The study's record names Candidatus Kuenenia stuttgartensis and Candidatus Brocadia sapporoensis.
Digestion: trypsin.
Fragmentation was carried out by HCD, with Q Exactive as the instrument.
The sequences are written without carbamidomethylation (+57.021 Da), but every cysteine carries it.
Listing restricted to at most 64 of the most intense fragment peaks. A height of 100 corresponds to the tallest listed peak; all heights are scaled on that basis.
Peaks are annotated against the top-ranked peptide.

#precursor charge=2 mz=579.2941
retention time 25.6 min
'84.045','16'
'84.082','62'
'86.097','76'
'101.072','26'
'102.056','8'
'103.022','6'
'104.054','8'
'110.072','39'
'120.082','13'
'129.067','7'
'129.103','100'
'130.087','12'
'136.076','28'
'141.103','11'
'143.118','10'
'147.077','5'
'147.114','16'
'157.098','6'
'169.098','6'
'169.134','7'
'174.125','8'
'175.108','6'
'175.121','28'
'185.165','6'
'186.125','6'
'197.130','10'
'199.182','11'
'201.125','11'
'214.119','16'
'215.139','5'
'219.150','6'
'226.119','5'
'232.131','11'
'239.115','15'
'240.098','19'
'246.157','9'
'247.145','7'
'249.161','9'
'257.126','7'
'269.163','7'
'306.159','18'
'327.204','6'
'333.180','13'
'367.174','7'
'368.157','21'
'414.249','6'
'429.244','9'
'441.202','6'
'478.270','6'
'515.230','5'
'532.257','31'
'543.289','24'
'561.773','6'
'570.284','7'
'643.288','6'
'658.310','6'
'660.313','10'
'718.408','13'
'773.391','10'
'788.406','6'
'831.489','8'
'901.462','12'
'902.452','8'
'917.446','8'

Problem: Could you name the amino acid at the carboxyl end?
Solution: Residue: arginine (R).

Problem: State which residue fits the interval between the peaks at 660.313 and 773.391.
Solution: The two peaks differ by 113.078; this matches leucine or isoleucine (L/I), residue mass 113.084.

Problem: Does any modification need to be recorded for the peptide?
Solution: No, none to report.

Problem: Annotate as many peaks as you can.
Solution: 84.045 [imm E-H2O], 86.097 [imm L/I], 101.072 [a1], 102.056 [imm E], 104.054 [imm M], 175.121 [y1], 239.115 [b2-H2O], 240.098 [b2-NH3], 257.126 [b2], 306.159 [y2], 367.174 [b3-H2O], 368.157 [b3-NH3], 515.230 [y4-NH3], 532.257 [y4], 570.284 [precursor-H2O²⁺], 643.288 [y5-NH3], 660.313 [y5], 773.391 [y6], 901.462 [y7]

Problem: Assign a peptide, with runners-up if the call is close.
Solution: QQQLQPEMR
Certainty: 0.99